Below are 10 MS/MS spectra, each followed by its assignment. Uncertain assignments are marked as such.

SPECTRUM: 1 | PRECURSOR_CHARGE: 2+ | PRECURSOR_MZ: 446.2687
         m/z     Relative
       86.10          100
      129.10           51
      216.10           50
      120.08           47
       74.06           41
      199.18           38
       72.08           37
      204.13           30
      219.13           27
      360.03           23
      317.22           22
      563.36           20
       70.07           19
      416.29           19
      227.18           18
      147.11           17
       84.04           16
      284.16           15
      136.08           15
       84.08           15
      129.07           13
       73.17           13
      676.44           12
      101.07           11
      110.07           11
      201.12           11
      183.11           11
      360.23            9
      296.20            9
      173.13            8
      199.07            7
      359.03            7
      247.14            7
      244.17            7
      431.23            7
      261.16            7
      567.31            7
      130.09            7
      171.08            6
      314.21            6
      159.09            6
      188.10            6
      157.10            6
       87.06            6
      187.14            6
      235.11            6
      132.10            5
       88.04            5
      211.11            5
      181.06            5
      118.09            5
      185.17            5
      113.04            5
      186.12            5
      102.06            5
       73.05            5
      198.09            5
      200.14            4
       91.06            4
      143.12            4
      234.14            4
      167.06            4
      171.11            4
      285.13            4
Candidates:
1) TNIFVIGK (0.99)
Bond coverage: 6 of 7
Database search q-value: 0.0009
From protein: 40S ribosomal protein S4 (NEMVEDRAFT_v1g173646, A7SRV8)
Organism: Nematostella vectensis
Neutral mass: 890.523 Da
Fragment assignments: {"72.08": "imm(V)", "74.06": "a1+", "84.08": "imm(K-NH3)", "86.10": "imm(L/I)", "87.06": "imm(N)", "120.08": "imm(F)", "129.10": "y1-H2O+", "130.09": "y1-NH3+", "143.12": "IG-CO internal", "147.11": "y1+", "171.11": "IG internal", "186.12": "y2-H2O+", "188.10": "a2+", "198.09": "b2-H2O+", "199.07": "b2-NH3+", "204.13": "y2+", "216.10": "b2+", "247.14": "FV internal", "261.16": "IF internal", "317.22": "y3+", "360.23": "IFV internal", "416.29": "y4+", "563.36": "y5+", "676.44": "y6+"}

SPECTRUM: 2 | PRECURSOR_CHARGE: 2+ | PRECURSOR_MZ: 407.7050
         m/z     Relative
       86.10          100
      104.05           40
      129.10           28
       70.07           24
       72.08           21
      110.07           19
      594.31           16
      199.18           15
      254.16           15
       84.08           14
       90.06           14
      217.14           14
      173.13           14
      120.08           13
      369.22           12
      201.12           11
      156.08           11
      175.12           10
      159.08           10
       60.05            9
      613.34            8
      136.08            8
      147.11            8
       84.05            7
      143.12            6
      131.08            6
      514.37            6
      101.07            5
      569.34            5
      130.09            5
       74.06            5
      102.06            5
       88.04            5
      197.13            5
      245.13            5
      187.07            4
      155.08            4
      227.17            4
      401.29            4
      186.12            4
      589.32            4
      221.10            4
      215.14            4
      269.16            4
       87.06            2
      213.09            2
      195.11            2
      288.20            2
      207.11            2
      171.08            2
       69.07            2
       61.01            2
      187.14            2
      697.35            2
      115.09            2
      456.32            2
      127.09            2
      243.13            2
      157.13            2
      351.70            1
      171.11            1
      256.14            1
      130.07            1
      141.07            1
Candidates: no reliable match
Neutral mass: 813.395 Da

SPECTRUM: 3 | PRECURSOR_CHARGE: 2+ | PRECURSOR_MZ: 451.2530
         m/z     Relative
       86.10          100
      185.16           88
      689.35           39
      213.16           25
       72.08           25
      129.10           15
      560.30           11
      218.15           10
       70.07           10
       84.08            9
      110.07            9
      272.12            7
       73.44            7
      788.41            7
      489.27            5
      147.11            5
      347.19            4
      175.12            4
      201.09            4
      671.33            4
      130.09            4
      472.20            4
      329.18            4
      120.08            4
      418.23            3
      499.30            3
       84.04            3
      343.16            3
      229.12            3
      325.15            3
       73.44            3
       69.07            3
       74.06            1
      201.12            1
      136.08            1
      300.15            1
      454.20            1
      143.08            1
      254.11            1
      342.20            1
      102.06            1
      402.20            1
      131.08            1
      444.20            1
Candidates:
1) IVEAAAEAK (0.98)
Bond coverage: 8 of 8
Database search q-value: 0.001
From protein: Glyoxylate reductase/hydroxypyruvate reductase (NEMVEDRAFT_v1g185114, A7S382)
Organism: Nematostella vectensis
Neutral mass: 900.491 Da
Fragment assignments: {"72.08": "imm(V)", "84.04": "imm(E-H2O)", "84.08": "imm(K-NH3)", "86.10": "imm(L/I)", "102.06": "imm(E)", "129.10": "y1-H2O+", "130.09": "y1-NH3+", "143.08": "AA internal", "147.11": "y1+", "185.16": "a2+", "201.09": "EA internal", "201.12": "y2-NH3+", "213.16": "b2+", "218.15": "y2+", "229.12": "VE internal", "254.11": "EAA-H2O internal", "272.12": "EAA internal", "300.15": "VEA internal", "329.18": "y3-H2O+", "342.20": "b3+", "343.16": "EAAA internal", "347.19": "y3+", "418.23": "y4+", "489.27": "y5+", "560.30": "y6+", "671.33": "y7-H2O+", "689.35": "y7+", "788.41": "y8+"}

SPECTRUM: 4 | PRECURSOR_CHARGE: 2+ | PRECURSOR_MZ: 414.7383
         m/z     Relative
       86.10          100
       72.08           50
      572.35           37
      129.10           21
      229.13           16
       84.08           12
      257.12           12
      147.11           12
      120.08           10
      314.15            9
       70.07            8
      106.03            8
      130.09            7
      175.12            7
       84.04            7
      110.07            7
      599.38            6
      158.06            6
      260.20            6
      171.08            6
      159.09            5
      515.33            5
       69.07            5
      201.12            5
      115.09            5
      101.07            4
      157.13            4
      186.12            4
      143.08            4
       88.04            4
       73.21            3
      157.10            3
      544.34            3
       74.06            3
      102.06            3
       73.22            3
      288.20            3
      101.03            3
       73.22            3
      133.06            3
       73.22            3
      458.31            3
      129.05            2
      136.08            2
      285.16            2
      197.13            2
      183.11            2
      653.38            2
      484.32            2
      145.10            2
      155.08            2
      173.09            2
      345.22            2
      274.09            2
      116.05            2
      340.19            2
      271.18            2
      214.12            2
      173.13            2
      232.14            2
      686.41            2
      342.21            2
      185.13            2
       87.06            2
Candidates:
1) (+43.01)-GGVGVGALR (0.85)
Bond coverage: 6 of 8
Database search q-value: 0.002
From protein: 40S ribosomal protein S19 (NEMVEDRAFT_v1g172396, A7SN77)
Organism: Nematostella vectensis
Neutral mass: 827.462 Da
Fragment assignments: {"72.08": "imm(V)", "86.10": "imm(L/I)", "101.03": "b1+", "129.10": "GV-CO internal", "157.10": "GV internal", "157.13": "AL-CO internal", "158.06": "b2+", "175.12": "y1+", "185.13": "AL internal", "214.12": "GVG internal", "229.13": "a3+", "257.12": "b3+", "271.18": "y2-NH3+", "285.16": "GVGA internal", "288.20": "y2+", "314.15": "b4+", "342.21": "y3-NH3+", "515.33": "y5+", "572.35": "y6+"}

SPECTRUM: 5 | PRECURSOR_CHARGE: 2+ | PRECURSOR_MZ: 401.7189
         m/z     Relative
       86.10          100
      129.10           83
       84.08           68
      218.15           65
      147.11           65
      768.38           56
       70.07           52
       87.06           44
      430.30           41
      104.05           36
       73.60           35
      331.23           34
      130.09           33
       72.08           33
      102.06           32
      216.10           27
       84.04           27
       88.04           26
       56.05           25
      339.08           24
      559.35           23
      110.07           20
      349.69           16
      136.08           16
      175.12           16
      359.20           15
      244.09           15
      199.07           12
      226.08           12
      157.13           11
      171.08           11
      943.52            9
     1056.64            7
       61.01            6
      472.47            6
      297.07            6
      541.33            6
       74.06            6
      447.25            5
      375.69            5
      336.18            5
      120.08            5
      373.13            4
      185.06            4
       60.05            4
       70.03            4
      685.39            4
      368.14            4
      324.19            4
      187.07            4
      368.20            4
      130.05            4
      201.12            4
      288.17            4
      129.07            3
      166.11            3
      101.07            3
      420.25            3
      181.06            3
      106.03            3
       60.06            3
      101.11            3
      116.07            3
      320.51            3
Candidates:
1) NEEVLAK (0.98)
Bond coverage: 5 of 6
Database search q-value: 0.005
Neutral mass: 801.423 Da
Fragment assignments: {"72.08": "imm(V)", "84.04": "imm(E-H2O)", "84.08": "imm(K-NH3)", "86.10": "imm(L/I)", "87.06": "a1+", "101.11": "imm(K)", "102.06": "imm(E)", "129.10": "y1-H2O+", "130.09": "y1-NH3+", "147.11": "y1+", "201.12": "y2-NH3+", "216.10": "a2+", "218.15": "y2+", "226.08": "b2-H2O+", "244.09": "b2+", "331.23": "y3+", "336.18": "y6-NH3++", "373.13": "b3+", "430.30": "y4+", "541.33": "y5-H2O+", "559.35": "y5+"}

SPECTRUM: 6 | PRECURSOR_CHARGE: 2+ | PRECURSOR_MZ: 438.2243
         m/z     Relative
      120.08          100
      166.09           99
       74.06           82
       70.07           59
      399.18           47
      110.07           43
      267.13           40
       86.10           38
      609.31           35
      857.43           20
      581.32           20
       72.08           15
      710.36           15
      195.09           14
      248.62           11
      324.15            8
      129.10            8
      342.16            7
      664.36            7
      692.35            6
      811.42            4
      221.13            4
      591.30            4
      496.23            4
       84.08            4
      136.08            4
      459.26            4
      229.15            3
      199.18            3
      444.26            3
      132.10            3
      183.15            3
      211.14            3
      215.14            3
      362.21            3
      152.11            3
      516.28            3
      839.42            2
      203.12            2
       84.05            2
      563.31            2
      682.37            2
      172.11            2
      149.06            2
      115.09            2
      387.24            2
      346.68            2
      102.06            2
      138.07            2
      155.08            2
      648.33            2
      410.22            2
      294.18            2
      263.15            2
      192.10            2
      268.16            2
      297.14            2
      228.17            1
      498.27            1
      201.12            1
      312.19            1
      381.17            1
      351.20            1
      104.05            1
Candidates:
1) HGFGPLTF (0.99)
Bond coverage: 6 of 7
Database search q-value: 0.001
From protein: CTHRC1 C-terminal domain-containing protein (NEMVEDRAFT_v1g197953, A7RJB4)
Organism: Nematostella vectensis
Neutral mass: 874.434 Da
Fragment assignments: {"70.07": "imm(P)", "74.06": "imm(T)", "86.10": "imm(L/I)", "110.07": "imm(H)", "120.08": "imm(F)", "155.08": "GP internal", "166.09": "y1+", "183.15": "PL-CO internal", "195.09": "b2+", "211.14": "PL internal", "215.14": "LT internal", "248.62": "b5++", "267.13": "y2+", "268.16": "GPL internal", "294.18": "PLT-H2O internal", "312.19": "PLT internal", "324.15": "b3-H2O+", "342.16": "b3+", "346.68": "b7-H2O++", "362.21": "y3-H2O+", "381.17": "b4-H2O+", "399.18": "b4+", "459.26": "y4-H2O+", "496.23": "b5+", "516.28": "y5-H2O+", "581.32": "a6+", "591.30": "b6-H2O+", "609.31": "b6+", "682.37": "a7+", "692.35": "b7-H2O+", "710.36": "b7+"}

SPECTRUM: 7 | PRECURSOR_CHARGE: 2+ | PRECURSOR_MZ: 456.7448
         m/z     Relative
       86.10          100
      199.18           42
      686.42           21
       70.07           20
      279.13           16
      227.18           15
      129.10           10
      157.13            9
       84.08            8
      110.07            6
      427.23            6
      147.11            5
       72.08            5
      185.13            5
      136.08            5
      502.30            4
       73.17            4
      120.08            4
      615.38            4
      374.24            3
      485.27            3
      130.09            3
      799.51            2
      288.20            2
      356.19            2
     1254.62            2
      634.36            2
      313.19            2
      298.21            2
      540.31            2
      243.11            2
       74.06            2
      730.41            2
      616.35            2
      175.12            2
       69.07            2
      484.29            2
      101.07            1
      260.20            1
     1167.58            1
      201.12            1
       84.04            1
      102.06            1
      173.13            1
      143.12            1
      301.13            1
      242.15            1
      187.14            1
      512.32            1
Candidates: none found
Neutral mass: 911.475 Da

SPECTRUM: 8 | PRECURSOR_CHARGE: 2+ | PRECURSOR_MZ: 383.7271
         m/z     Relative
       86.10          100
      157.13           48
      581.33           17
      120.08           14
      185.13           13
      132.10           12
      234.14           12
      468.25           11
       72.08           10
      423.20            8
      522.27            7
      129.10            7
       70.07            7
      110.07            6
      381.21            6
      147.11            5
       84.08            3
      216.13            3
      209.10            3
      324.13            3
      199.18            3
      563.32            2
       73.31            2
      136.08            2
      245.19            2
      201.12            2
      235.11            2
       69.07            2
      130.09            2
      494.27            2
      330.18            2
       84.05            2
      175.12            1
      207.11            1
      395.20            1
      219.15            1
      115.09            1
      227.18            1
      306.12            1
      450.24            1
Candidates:
1) ALLSFSK at M+1 (0.80)
Neutral mass: 765.440 Da (M+1 peak)
Fragment assignments: {"84.08": "imm(K-NH3)", "86.10": "imm(L/I)", "120.08": "imm(F)", "129.10": "y1-H2O+", "130.09": "y1-NH3+", "147.11": "y1+", "157.13": "a2+", "185.13": "b2+", "199.18": "LL-CO internal", "201.12": "LS internal", "207.11": "SF-CO internal", "216.13": "y2-H2O+", "227.18": "LL internal", "234.14": "y2+", "235.11": "SF internal", "381.21": "y3+", "450.24": "y4-H2O+", "468.25": "y4+", "563.32": "y5-H2O+", "581.33": "y5+"}

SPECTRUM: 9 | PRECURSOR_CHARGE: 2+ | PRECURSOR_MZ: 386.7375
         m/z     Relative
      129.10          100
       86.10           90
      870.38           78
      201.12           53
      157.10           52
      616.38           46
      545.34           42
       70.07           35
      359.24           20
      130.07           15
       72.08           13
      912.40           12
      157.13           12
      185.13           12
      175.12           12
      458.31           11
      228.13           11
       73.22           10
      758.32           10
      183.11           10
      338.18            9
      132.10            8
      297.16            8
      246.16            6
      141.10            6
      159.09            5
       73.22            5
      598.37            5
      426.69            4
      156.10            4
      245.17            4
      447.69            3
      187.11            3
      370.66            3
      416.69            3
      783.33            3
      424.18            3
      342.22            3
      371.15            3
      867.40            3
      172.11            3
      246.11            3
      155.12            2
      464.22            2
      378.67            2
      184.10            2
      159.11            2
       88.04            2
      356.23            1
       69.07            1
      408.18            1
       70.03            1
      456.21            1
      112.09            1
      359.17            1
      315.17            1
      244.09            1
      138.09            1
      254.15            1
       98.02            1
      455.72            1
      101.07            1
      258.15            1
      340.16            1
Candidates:
1) (+43.01)-IASVIAR (0.85)
Bond coverage: 6 of 6
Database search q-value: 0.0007
From protein: phosphoenolpyruvate carboxykinase (GTP) (NEMVEDRAFT_v1g166171, A7S417)
Organism: Nematostella vectensis
Neutral mass: 771.460 Da
Fragment assignments: {"72.08": "imm(V)", "86.10": "imm(L/I)", "112.09": "imm(R-NH3)", "129.10": "a1+", "157.10": "b1+", "157.13": "IA-CO internal", "159.11": "SV-CO internal", "175.12": "y1+", "185.13": "IA internal", "187.11": "SV internal", "228.13": "b2+", "246.16": "y2+", "258.15": "ASV internal", "297.16": "b3-H2O+", "315.17": "b3+", "342.22": "y3-NH3+", "359.24": "y3+", "458.31": "y4+", "545.34": "y5+", "616.38": "y6+"}

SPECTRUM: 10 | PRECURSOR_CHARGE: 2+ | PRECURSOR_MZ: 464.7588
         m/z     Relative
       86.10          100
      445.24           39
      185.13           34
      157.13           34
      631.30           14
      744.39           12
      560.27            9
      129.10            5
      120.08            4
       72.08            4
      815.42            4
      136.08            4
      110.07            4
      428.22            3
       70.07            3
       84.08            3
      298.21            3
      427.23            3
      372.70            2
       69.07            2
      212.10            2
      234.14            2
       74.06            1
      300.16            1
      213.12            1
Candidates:
1) LAIADPNSK (0.99)
Bond coverage: 6 of 8
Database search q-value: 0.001
From protein: EF-hand domain-containing protein (NEMVEDRAFT_v1g247005, A7SRU9)
Organism: Nematostella vectensis
Neutral mass: 927.503 Da
Fragment assignments: {"70.07": "imm(P)", "84.08": "imm(K-NH3)", "86.10": "imm(L/I)", "129.10": "y1-H2O+", "157.13": "a2+", "185.13": "b2+", "212.10": "PN internal", "234.14": "y2+", "298.21": "b3+", "300.16": "IAD internal", "372.70": "y7++", "427.23": "y4-H2O+", "428.22": "y4-NH3+", "445.24": "y4+", "560.27": "y5+", "631.30": "y6+", "744.39": "y7+", "815.42": "y8+"}

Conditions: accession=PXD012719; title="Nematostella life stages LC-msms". organism=Nematostella vectensis. The digesting enzyme was trypsin. Source instrument: Q Exactive. These are deconvoluted peaks, so an ion of higher charge, the precursor included, can appear at its 1+ m/z.